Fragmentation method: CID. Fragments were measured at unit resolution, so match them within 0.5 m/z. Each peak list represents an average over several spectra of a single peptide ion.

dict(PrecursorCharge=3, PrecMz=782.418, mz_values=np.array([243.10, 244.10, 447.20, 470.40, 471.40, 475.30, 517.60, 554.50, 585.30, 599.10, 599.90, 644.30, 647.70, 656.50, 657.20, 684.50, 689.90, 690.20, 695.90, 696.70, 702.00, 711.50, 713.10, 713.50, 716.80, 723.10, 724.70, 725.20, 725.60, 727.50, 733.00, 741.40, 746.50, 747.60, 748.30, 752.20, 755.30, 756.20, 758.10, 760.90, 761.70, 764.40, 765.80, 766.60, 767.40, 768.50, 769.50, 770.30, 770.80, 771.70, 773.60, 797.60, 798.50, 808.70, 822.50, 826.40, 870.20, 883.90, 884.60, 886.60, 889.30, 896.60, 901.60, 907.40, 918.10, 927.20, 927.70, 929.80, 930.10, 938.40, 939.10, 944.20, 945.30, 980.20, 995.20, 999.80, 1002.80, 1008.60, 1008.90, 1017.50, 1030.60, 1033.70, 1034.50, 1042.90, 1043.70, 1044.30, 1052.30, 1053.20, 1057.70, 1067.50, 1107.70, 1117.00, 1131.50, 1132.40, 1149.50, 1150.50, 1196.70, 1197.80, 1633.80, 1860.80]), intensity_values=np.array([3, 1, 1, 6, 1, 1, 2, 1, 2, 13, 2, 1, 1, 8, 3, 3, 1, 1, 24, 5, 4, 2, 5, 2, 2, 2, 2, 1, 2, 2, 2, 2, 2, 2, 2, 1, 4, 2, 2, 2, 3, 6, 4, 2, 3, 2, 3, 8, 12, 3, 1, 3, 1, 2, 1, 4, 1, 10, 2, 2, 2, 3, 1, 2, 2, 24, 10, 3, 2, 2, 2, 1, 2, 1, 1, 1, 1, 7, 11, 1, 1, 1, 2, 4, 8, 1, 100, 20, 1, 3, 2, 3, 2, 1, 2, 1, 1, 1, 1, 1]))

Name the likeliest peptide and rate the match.
* LESYSNNLLDYHVIVDLLPK (prob. 99%)

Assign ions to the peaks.
b2 at 243.10, y4 at 470.40, y4 13C at 471.40, y10²⁺ at 599.10, y11²⁺ at 656.50, y6 at 684.50, y18-H2O³⁺ at 695.90, y18³⁺ at 702.00, y12²⁺ at 713.10, y13²⁺ at 769.50, y7 at 797.60, y7 13C at 798.50, y14²⁺ at 826.40, y15²⁺ at 883.90, y8 at 896.60, y16²⁺ at 927.20, b16²⁺ at 938.40, y17²⁺ at 1008.90, b9 at 1034.50, y18²⁺ at 1052.30, b10 at 1149.50, b10 13C at 1150.50

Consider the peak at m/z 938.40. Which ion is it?
m/z 938.40: b16²⁺, the first 16 residues (LESYSNNLLDYHVIVD), charge 2+.

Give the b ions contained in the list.
b2, b9, b10 and b16.

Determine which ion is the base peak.
The identity of the m/z 1052.30 peak is y18²⁺: the last 18 residues (SYSNNLLDYHVIVDLLPK), charge 2+.